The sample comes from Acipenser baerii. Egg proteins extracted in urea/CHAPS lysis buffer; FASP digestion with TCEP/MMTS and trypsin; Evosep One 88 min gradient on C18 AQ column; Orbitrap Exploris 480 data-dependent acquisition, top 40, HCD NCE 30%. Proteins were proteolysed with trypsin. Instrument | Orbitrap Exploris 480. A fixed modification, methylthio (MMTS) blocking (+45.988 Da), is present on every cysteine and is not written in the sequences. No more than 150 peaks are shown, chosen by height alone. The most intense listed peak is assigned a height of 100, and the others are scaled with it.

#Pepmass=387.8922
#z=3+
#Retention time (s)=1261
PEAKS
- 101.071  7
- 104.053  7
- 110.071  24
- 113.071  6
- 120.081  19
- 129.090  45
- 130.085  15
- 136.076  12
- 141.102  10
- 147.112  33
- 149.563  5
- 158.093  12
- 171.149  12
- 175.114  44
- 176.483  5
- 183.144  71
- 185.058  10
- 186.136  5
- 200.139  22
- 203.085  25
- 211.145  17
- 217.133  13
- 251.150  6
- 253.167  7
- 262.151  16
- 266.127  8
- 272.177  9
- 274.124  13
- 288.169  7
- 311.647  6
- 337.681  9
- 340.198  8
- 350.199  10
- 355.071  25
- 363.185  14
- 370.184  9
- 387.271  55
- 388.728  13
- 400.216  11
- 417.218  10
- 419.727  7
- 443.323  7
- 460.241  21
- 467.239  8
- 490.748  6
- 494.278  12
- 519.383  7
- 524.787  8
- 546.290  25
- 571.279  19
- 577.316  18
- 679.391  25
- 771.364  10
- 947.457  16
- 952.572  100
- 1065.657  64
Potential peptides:
  LPILHQPSEK [0.99]
Elemental formula: C53H88N14O15 | Precursor error: -0.5 ppm | Cleavages seen: 6 of 9 | Residues the ladder does not order: L4-Q6, S8-E9
Ion assignments: y1 at 147.112, imm. H at 110.071, y4 at 460.241, y5-NH3 at 571.279, b2 at 211.145, y1-NH3 at 130.085, y3 at 363.185, y9³⁺ at 350.199, y9²⁺ at 524.787, y7²⁺ at 419.727, imm. Q at 101.071